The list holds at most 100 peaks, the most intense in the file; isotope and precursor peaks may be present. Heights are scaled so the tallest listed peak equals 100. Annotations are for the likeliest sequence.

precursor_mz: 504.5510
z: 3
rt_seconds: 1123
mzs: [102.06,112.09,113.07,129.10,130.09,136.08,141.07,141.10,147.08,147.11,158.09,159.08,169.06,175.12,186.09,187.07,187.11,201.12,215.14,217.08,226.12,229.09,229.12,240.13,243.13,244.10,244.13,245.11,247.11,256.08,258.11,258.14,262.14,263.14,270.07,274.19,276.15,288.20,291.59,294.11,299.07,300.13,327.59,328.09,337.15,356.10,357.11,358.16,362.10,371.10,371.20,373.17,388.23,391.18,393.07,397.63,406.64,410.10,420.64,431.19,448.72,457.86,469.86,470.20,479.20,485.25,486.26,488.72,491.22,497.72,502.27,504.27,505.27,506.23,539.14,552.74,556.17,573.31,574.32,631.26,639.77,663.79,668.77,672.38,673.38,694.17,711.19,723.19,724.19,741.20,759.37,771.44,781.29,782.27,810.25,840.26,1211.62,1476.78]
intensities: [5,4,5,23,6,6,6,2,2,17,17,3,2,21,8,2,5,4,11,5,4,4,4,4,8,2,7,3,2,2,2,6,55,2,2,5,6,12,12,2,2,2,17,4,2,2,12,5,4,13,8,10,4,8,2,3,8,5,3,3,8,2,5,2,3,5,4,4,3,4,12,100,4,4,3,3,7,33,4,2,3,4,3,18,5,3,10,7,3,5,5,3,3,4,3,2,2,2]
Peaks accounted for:
y1 175.12
y2 274.19
y3 388.23
y4 502.27
y5 573.31
y6 672.38
y7 771.44
y12(2+) 663.79
b2 186.09
b4 410.10
b5 539.14
b7 741.20
b8 840.26
y3-NH3 371.20
y4-NH3 485.25
b2-NH3 169.06
b4-NH3 393.07
b7-H2O 723.19
a2 158.09
internal ANN 300.13
immonium E 102.06
immonium R-NH3 112.09
y5 iso1 574.32
y6 iso1 673.38
b7-H2O iso1 724.19
ID: NAGEEDSVVANNVR, carrying a calcium ion in place of two protons (+37.947 Da) at an undetermined site, 90%
Source protein: Chaperonin GroEL (groL, A0ABD4KMS5); Position in protein: 457-470; Protein's organism: Vibrio anguillarum

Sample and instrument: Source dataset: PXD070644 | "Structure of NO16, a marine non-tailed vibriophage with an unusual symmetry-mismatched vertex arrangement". The study covers Vibrio anguillarum and Elsinorevirus NO16. Sample details: material: SDS-PAGE gel band (60 kDa) of purified phage preparation; extract: in-gel trypsin digestion. Enzymatic digestion was performed using trypsin. The instrument in this experiment was Orbitrap Exploris 240; ions were fragmented by HCD.